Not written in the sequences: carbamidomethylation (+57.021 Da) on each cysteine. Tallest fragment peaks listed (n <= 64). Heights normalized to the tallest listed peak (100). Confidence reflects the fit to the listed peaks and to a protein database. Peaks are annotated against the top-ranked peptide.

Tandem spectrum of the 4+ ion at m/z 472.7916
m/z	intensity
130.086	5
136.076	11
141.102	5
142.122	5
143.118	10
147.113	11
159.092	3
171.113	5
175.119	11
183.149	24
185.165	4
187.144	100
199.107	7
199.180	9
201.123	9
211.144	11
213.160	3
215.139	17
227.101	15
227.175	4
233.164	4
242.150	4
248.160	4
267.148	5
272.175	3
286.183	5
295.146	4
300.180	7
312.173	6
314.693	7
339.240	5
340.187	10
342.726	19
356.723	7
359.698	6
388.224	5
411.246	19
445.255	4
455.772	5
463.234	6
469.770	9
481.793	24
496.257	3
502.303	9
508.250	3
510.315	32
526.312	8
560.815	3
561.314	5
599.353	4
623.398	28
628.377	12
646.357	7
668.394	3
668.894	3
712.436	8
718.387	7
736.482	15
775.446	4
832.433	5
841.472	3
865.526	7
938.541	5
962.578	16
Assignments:
| m/z | ion |
|---|---|
| 175.12 | y1 |
| 411.25 | y3 |
| 510.32 | y4 |
| 623.40 | y5 |
| 736.48 | y6 |
| 865.53 | y7 |
| 962.58 | y8 |
| 481.79 | y8^2+ |
| 668.39 | y11^2+ |
| 215.14 | b2 |
| 187.14 | a2 |
| 183.15 | IP-28 internal |
| 185.17 | IV-28 internal |
| 199.11 | PE-28 internal |
| 199.18 | II-28 internal |
| 211.14 | IP internal |
| 213.16 | IV internal |
| 227.10 | PE internal |
| 227.18 | II internal |
| 339.24 | PIK internal |
| 340.19 | LPE internal |
| 502.30 | PIKY internal |
| 599.35 | PIKYP internal |
| 712.44 | PIKYPL internal |
| 136.08 | immonium Y |
| 668.89 | y11^2+ M+1 |
Call: TIPIKYPLPEIIVVHR (very strong)
Formula: C91H150N22O21; Bonds covered: 9 of 15; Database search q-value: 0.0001; Residues the ladder does not order: T1-I2, P3-K5, Y6-L8, V14-H15

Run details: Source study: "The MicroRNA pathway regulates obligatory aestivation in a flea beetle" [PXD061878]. organism=Psylliodes chrysocephalus. Experimental condition: material: whole body, adult females (pool of 4). Protein cleavage by trypsin. Instrument and fragmentation method: Q Exactive, HCD.